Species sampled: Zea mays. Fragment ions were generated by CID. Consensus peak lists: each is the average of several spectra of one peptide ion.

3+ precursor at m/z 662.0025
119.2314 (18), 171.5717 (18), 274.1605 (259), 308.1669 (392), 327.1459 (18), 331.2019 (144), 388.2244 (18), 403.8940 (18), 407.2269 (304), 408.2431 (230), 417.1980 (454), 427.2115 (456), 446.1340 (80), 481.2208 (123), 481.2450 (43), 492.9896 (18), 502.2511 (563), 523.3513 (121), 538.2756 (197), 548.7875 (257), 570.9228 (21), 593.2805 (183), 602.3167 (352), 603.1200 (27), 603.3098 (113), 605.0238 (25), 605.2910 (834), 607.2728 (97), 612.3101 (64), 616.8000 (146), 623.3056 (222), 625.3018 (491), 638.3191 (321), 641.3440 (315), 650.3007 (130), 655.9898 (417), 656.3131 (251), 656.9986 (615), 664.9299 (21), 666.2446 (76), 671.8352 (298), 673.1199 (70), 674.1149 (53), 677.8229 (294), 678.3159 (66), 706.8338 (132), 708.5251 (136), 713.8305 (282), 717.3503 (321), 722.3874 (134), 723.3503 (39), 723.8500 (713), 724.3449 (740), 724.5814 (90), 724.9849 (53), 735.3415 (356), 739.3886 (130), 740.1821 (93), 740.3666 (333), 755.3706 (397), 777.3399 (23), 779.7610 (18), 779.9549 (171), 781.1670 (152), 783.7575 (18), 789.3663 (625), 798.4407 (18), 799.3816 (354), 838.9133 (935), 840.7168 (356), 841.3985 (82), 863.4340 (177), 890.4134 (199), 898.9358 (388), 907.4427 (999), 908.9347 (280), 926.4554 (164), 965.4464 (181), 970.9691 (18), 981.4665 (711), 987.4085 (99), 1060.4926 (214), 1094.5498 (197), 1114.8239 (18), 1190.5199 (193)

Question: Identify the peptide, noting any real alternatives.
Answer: AVHVMSQHLGANHVDGGVR, almost certain

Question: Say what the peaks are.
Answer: 907.4427 = y(17)++, 838.9133 = y(16)++, 605.2910 = y(17)+++, 724.3449 = y(14)++ isotope, 723.8500 = y(14)++, 981.4665 = y(10), 789.3663 = y(15)++, 502.2511 = b(9)++, 625.3018 = b(6), 427.2115 = y(8)++, 655.9898 = prec-H2O+++, 308.1669 = b(3), 898.9358 = y(17)-NH3++, 735.3415 = b(7)-H2O, 602.3167 = y(6), 638.3191 = y(18)+++, 407.2269 = b(4), 671.8352 = y(13)-NH3++, 656.3131 = prec-NH3+++, 623.3056 = b(12)++, 890.4134 = b(8), 538.2756 = b(5), 1094.5498 = y(11), 331.2019 = y(3), 603.3098 = y(6) isotope, 388.2244 = y(4)